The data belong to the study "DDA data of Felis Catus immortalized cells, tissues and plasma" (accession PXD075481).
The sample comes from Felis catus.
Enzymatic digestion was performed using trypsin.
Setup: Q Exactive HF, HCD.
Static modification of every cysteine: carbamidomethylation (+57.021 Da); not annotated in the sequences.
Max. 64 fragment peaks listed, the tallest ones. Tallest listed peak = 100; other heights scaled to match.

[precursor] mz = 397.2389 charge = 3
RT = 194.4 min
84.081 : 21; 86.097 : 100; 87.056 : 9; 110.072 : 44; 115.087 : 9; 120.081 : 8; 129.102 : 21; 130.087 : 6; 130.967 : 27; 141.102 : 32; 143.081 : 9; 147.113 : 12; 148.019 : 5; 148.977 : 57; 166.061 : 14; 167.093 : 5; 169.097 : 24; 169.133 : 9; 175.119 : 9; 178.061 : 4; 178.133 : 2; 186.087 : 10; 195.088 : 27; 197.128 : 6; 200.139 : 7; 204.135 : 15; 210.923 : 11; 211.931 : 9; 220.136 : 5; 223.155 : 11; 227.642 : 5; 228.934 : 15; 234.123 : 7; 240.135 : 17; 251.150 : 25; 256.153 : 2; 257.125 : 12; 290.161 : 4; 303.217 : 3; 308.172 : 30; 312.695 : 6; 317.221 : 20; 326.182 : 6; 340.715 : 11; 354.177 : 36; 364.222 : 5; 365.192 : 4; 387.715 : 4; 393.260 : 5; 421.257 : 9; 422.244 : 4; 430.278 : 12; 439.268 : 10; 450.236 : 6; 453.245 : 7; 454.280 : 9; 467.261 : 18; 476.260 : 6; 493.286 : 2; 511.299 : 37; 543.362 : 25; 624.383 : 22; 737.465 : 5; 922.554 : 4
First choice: VPAANILGHLGK
Est. probability: 99%
Mods: none
Molecular formula: C54H92N16O14
Error: -2.5 ppm
Share of listed intensity explained: 53%
Bonds covered: 9 of 11
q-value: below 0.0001
Source protein: Isovaleryl-CoA dehydrogenase, mitochondrial (IVD, A0ABI7Y7Z3)
Location: 266-277
Organism: Felis catus
Order taken from the database: V1-P2, A4-N5
Fragment annotation: 84.081 [immonium K-17], 86.097 [immonium L/I], 87.056 [immonium N], 110.072 [immonium H], 129.102 [y1-18], 130.087 [y1-17], 147.113 [y1], 169.133 [a2], 197.128 [b2], 204.135 [y2], 227.642 [y4^2+], 240.135 [int. PAA], 256.153 [y5^2+], 257.125 [int. AAN], 308.172 [int. LGH], 312.695 [y6^2+], 317.221 [y3], 354.177 [int. PAAN], 365.192 [int. GHLG], 421.257 [int. ILGH], 453.245 [b5], 454.280 [y4], 467.261 [int. PAANI], 511.299 [y5], 624.383 [y6], 737.465 [y7], 922.554 [y9]